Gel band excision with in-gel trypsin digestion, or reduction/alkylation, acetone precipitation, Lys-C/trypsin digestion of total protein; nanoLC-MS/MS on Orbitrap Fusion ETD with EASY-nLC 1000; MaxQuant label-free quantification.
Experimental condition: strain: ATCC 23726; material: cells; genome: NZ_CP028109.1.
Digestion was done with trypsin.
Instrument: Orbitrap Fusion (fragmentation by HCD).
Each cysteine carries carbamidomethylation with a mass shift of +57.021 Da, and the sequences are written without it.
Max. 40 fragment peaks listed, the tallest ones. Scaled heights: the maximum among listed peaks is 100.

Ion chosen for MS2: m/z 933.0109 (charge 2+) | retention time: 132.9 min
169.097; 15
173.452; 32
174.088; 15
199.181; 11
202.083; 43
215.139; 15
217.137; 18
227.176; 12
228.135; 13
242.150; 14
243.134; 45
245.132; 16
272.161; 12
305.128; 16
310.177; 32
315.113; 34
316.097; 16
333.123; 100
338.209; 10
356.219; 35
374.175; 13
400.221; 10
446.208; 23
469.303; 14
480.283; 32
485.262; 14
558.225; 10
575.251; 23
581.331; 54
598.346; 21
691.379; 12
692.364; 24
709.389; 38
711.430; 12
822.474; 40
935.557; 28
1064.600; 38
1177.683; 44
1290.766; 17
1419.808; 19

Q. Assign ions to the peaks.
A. y2 310.177, y4 480.283, y5 581.331, y6 709.389, y7 822.474, y8 935.557, y9 1064.600, y10 1177.683, y11 1290.766, y12 1419.808, b2 202.083, b3 333.123, b4 446.208, b5 575.251, y6-H2O 691.379, y6-NH3 692.364, b3-H2O 315.113, b3-NH3 316.097, b5-NH3 558.225, a2 174.088, a3 305.128, internal IL-CO 199.181, internal IE-CO 215.139, internal MI-CO 217.137, internal IL 227.176, internal IQ 242.150, internal IE 243.134, internal MI 245.132, internal TGL 272.161, internal IEI-H2O 338.209, internal IEI 356.219, internal MIE 374.175, internal IQTG 400.221, internal IEIL 469.303, internal EILE 485.262

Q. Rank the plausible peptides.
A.
* NSMIEILELIQTGLYK	confident, 99%